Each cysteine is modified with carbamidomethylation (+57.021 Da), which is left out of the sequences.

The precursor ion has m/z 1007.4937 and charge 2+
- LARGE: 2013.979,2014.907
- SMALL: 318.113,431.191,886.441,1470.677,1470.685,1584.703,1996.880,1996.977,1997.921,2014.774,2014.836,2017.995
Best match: NQLDGTDKYEILNYEAK
Estimated probability: 0.60
Measured neutral mass: 2012.973 Da
Ion assignments:
| m/z | ion |
|---|---|
| 2013.979 | prec |
| 886.441 | y15^2+ |

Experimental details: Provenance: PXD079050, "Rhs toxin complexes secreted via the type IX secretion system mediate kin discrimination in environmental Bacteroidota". Sample: Chryseobacterium nematophagum. Recorded for this sample: material: culture supernatant (secreted proteins); time: overnight culture; extract: TCA precipitation. Proteins were cut into peptides with trypsin. The measurements were made on timsTOF HT.